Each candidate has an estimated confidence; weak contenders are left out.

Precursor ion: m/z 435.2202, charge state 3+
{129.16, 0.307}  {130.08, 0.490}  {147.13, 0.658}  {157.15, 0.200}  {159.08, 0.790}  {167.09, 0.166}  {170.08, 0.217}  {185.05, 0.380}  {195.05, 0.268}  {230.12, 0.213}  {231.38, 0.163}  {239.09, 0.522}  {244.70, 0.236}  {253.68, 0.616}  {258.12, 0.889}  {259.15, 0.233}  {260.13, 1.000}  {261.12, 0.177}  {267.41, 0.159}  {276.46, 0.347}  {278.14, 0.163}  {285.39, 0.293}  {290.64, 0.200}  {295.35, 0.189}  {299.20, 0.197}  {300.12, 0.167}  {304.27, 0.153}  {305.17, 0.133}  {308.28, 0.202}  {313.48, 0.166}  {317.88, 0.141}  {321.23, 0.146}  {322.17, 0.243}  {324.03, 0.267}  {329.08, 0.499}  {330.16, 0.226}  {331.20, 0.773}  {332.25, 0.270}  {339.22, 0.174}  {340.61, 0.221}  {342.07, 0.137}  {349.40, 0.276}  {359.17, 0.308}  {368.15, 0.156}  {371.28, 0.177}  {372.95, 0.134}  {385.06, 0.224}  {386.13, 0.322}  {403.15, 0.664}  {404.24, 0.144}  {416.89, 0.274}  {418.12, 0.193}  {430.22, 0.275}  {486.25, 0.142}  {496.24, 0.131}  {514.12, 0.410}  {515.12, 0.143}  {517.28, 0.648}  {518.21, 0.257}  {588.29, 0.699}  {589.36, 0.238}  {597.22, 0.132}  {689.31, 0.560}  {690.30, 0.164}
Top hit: HTM(ox)QTTAWALK (99%)
Modified residues: oxidation on M3
Theoretical neutral mass: 1302.6391 Da
Error: -0.2 ppm
Cleavages seen: 9 of 10
Measured neutral mass: 1302.639 Da
Stretches of unproven order: H1-T2
Peak annotations:
147.13: y1
159.08: W immonium
239.09: b2
260.13: y2
308.28: b5++
331.20: y3
368.15: b3-H2O
386.13: b3
514.12: b4
515.12: b4 iso1
517.28: y4
518.21: y4 iso1
588.29: y5
589.36: y5 iso1
597.22: b5-H2O
689.31: y6
690.30: y6 iso1

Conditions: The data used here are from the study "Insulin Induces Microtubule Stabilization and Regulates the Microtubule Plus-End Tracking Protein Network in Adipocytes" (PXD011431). The study covers Rattus norvegicus and Mus musculus. Fragments were measured at unit resolution, so match them within 0.5 m/z.